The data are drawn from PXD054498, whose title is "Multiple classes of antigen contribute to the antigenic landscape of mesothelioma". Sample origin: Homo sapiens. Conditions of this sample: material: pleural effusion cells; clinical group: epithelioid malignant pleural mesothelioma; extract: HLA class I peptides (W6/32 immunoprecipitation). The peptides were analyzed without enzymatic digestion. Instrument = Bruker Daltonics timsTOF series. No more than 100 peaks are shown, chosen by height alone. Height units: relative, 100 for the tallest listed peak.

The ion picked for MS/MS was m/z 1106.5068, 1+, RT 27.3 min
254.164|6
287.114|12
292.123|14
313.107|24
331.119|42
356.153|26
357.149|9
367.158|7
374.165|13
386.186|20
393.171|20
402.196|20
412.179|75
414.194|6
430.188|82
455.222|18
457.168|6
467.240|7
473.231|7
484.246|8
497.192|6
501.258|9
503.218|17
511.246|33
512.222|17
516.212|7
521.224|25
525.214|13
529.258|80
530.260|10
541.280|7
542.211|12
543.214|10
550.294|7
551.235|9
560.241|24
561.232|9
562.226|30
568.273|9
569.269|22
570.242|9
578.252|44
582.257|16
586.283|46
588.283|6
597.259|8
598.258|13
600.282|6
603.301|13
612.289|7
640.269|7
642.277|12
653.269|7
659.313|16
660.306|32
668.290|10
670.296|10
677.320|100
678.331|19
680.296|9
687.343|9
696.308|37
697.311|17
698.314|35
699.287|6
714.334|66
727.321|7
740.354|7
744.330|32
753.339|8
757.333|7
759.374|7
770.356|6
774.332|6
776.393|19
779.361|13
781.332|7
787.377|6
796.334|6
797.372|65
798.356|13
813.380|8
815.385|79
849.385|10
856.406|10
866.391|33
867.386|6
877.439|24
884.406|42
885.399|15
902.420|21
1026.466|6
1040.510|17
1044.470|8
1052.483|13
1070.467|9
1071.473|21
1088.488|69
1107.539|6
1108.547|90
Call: DNTVVGQTSW [confident]
Error: -4.0 ppm; Intensity explained: 58%; Cleavages seen: 8 of 9; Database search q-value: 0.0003; Order taken from the database: D1-N2
Ion assignments:
y2	292.123
b3	331.119
internal-GQTS	374.165
y3	393.171
a4	402.196
b4	430.188
a5	501.258
y4-H2O	503.218
b5-H2O	511.246
b5-NH3	512.222
y4	521.224
b5	529.258
b5 isotope	530.260
y5-H2O	560.241
y5-NH3	561.232
b6-H2O	568.273
b6-NH3	569.269
y5	578.252
b6	586.283
y6-H2O	659.313
y6-NH3	660.306
y6	677.320
y6 isotope	678.331
b7-H2O	696.308
b7-H2O isotope	697.311
b7	714.334
y7-NH3	759.374
y7	776.393
a8	787.377
b8-H2O	797.372
b8-NH3	798.356
b8	815.385
y8	877.439
b9-H2O	884.406
b9-H2O isotope	885.399
b9	902.420
prec-H2O	1088.488